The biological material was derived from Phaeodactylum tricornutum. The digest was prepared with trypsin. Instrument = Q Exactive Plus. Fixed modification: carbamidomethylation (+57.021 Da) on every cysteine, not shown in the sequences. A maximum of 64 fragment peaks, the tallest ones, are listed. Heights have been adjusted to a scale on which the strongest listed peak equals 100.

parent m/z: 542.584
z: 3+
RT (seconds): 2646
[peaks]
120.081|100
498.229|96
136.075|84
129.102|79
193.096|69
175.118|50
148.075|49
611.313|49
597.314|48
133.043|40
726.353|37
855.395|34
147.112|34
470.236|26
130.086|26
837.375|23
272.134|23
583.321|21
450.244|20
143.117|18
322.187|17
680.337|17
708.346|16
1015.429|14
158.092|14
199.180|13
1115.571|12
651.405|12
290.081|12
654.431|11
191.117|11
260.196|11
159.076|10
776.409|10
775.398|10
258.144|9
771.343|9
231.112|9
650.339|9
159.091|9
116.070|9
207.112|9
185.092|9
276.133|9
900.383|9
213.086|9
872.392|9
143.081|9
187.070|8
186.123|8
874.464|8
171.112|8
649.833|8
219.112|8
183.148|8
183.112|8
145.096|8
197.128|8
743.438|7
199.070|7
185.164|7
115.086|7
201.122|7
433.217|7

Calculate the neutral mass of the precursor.
1624.730 Da = 3 × (m/z − 1.00728).

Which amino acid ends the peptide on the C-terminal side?
It is arginine (R).

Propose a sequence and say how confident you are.
RDPELCEEFQFR (99%)

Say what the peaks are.
- 120.081: imm(F)
- 133.043: imm(C(cam))
- 158.092: y1-17
- 175.118: y1
- 185.092: internal DP-28
- 213.086: internal DP
- 272.134: b2
- 276.133: internal FQ
- 290.081: internal CE
- 322.187: y2
- 433.217: y3-17
- 450.244: y3
- 470.236: a4
- 498.229: b4
- 583.321: a5
- 597.314: y4
- 611.313: b5
- 708.346: y5-18
- 726.353: y5
- 771.343: b6
- 855.395: y6
- 872.392: a7
- 900.383: b7
- 1015.429: y7

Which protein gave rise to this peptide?
Uncharacterized protein (PHATRDRAFT_47134, B7G2L2), residues 406 to 417.